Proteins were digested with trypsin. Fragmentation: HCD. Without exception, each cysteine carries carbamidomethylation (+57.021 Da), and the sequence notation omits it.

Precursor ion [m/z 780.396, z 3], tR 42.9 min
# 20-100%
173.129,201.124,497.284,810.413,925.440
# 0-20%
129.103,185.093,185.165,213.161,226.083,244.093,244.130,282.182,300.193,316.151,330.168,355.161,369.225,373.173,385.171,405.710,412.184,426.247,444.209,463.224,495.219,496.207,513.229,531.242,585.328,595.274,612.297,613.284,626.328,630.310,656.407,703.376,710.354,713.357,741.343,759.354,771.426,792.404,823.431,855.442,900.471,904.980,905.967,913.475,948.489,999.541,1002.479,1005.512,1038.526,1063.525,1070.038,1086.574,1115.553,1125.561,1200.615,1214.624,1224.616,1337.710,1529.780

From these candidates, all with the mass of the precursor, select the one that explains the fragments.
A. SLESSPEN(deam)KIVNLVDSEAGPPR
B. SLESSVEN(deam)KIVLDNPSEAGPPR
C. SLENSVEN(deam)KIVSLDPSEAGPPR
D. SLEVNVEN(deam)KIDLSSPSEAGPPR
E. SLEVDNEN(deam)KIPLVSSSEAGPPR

C, peptide SLENSVEN(deam)KIVSLDPSEAGPPR. Ion matches (b and y): 9 for A, 12 for B, 28 for C, 12 for D and 10 for E.

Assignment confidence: 99%
Explained peaks: 369.225 is y3, 426.247 is y4, 497.284 is y5, 626.328 is y6, 713.357 is y7, 810.413 is y8, 405.710 is y8²⁺, 925.440 is y9, 463.224 is y9²⁺, 1038.526 is y10, 1125.561 is y11, 1224.616 is y12, 1337.710 is y13, 855.442 is y16²⁺, 904.980 is y17²⁺, 948.489 is y18²⁺, 1005.512 is y19²⁺, 1070.038 is y20²⁺, 201.124 is b2, 330.168 is b3, 444.209 is b4, 531.242 is b5, 630.310 is b6, 759.354 is b7, 1002.479 is b9, 1115.553 is b10, 1214.624 is b11, 1529.780 is b14, 792.404 is y8-H2O, 513.229 is b5-H2O, 612.297 is b6-H2O, 613.284 is b6-NH3, 741.343 is b7-H2O, 173.129 is a2, 185.093 is int PS, 185.165 is int IV-CO, 213.161 is int IV, 226.083 is int EN-H2O, 244.093 is int EN, 244.130 is int N(deam)K, 282.182 is int IVS-H2O, 300.193 is int IVS, 316.151 is int SVE, 355.161 is int EAGP, 373.173 is int EN(deam)K, 385.171 is int PSEA